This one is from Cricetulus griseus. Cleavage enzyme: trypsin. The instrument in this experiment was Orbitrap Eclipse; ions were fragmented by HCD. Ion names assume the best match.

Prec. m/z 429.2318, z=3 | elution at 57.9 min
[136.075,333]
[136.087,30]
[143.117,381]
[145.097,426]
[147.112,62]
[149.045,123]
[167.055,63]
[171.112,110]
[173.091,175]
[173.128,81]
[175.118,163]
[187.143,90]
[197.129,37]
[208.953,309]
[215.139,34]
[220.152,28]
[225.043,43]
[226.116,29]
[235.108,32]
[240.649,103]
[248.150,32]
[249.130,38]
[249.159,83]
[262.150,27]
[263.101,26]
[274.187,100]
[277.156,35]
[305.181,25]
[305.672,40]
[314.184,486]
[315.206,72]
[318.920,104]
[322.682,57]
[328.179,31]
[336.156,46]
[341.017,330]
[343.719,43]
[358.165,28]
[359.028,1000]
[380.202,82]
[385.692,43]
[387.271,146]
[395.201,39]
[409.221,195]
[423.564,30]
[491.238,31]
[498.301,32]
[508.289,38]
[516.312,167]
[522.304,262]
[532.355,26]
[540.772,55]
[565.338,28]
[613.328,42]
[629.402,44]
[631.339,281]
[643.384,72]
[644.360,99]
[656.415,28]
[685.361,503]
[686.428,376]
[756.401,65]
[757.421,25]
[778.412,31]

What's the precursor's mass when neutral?
1284.674 Da, calculated as (m/z − 1.00728) × 3.

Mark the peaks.
175.118 y(1) +R
274.187 y(2) +V
387.271 y(3) +L
516.312 y(4) +E
631.339 y(5) +D
778.412 y(6) +F
395.201 b(3) +HKE
508.289 b(4) +L
328.179 b(5)++ +F
385.692 b(6)++ +D
498.301 y(4)-H2O
613.328 y(5)-H2O
248.150 b(2)-H2O
249.130 b(2)-NH3
423.564 precursor-NH3+++

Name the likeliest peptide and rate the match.
HKELFDELVR (99%)

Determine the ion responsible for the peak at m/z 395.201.
m/z 395.201 represents b(3), namely the first 3 residues (HKE), charge 1+.

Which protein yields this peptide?
Adenosine kinase (ADK, P55262), residues 61 to 70.

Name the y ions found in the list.
y1, y2, y3, y4, y5 and y6.